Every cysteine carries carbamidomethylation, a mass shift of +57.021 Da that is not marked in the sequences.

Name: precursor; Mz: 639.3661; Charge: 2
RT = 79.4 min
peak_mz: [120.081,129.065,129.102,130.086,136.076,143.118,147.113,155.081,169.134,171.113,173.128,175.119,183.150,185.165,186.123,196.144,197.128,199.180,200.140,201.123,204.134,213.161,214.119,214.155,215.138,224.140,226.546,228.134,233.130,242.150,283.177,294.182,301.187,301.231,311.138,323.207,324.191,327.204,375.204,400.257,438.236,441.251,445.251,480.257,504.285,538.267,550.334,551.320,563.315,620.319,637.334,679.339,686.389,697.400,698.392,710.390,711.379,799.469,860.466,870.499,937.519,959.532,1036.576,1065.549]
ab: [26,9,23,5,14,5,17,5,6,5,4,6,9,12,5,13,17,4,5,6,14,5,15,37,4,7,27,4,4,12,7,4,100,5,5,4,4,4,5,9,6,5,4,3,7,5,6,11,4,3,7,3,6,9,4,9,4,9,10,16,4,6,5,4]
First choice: QIVNIFYVPGK
Match probability: 99%
Elemental formula: C62H96N14O15; Monoisotopic mass: 1276.7180 Da; Precursor mass error: -0.2 ppm; Share of listed intensity explained: 72%; Bonds covered: 8 of 10; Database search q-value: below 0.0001; Protein: Leucine--tRNA ligase (leuS, H9U9L7); Protein positions: 801-811; Protein's organism: Fervidobacterium pennivorans; Precursor neutral mass: 1276.718 Da; Order not fixed by the main ion series: Q1-I2, N4-I5
What each peak is:
mz,ion
301.187,y3
214.155,a2
120.081,F immonium
129.102,y1-H2O
197.128,VP internal
147.113,y1
214.119,VN internal
204.134,y2
136.076,Y immonium
242.150,b2
185.165,IV-CO internal
551.320,b5-NH3
860.466,b7-H2O
697.400,b6-H2O
400.257,y4
710.390,y6
224.140,b2-H2O
283.177,y3-H2O
959.532,b8-H2O
550.334,b5-H2O
169.134,VP-CO internal
438.236,b4-NH3
375.204,NIF internal
1036.576,y9
130.086,y1-NH3
155.081,PG internal
538.267,NIFY internal
200.140,NI-CO internal
186.123,y2-H2O
213.161,IV internal
311.138,FY internal
698.392,b6-NH3
228.134,NI internal
324.191,b3-NH3
327.204,IVN internal
937.519,y8
563.315,y5
323.207,b3-H2O

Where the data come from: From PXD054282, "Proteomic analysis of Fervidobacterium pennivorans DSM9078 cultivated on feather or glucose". The sample was obtained from Fervidobacterium pennivorans DSM 9078. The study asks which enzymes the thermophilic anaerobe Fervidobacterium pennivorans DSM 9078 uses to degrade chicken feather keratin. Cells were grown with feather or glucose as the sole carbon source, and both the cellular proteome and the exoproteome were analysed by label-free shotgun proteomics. Sample details: strain: DSM 9078; genome: CP003260. Protease for the digest: trypsin. Tandem mass spectra were obtained on Orbitrap Exploris 480.